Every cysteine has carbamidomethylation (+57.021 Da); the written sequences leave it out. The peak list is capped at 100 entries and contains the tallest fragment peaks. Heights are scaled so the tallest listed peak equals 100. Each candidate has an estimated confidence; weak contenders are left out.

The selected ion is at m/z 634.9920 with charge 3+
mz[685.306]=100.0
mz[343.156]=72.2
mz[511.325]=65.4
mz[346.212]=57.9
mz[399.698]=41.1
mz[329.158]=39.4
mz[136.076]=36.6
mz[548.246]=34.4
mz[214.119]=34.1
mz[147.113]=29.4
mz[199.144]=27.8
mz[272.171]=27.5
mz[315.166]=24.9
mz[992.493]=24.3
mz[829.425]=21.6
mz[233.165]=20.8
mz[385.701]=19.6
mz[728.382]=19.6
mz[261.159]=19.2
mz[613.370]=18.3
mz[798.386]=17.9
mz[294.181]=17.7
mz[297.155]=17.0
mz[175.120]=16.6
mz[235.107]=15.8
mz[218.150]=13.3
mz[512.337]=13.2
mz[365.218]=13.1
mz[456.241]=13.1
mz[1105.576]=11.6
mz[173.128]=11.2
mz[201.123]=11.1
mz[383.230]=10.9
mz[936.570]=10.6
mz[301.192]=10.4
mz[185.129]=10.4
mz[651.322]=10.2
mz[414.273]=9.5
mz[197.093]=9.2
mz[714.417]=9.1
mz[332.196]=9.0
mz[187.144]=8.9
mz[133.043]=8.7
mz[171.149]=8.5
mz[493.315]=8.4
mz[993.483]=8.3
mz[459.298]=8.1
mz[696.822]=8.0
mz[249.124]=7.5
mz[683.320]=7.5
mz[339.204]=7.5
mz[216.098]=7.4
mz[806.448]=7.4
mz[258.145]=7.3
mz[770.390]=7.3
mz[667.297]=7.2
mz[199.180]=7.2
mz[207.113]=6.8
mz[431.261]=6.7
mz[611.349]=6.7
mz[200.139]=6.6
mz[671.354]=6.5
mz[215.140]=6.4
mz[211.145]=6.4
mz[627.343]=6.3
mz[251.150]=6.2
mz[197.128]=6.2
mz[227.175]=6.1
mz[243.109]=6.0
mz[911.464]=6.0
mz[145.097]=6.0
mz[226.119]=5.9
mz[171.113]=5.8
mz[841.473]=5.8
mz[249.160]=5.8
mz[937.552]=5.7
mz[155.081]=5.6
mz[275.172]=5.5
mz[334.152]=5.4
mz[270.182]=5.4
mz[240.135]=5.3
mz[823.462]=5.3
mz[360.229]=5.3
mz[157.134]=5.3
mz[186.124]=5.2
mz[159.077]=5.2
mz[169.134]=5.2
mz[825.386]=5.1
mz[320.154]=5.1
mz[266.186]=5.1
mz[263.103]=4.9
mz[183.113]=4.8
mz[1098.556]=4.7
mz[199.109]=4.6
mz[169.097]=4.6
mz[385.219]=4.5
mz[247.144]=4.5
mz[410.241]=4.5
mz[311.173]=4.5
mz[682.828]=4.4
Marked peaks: y1 +K = 147.113 | y2 +A = 218.150 | y4 +PV = 414.273 | y5 +P = 511.325 | y6 +C = 671.354 | y7 +G = 728.382 | y8 +T = 829.425 | y9 +Y = 992.493 | y10 +L = 1105.576 | b4 = 548.246 | b5 +H = 685.306 | b5 2+ = 343.156 | b6 +I = 798.386 | b6 2+ = 399.698 | b7 2+ +L = 456.241 | b11 2+ = 696.822 | y2-H2O = 200.139 | y2-NH3 = 201.123 | b5-H2O = 667.297 | b5-H2O 2+ = 334.152 | a6 = 770.390 | int(TG) = 159.077 | int(PV-CO) = 169.134 | int(VA) = 171.113 | int(PV) = 197.128 | int(IL-CO) = 199.180 | int(IL) = 227.175 | int(FD-CO) = 235.107 | int(HI) = 251.150 | int(FD) = 263.103 | int(PPV) = 294.181 | int(PPVA) = 365.218 | C(cam) immonium = 133.043 | Y immonium = 136.076
Candidates, best first:
- ERFDHILYTGCPPVAK (80%)
- ERFDHIIYTGCPPVAK (20%)
Mass alone cannot separate the I and L versions.
Precursor neutral mass: 1901.954 Da

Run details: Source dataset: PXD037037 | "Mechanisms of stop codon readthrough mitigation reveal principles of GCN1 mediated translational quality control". The study covers Caenorhabditis elegans and Homo sapiens. The proteins had been digested by trypsin. Instrument = Q Exactive HF; fragmentation = HCD.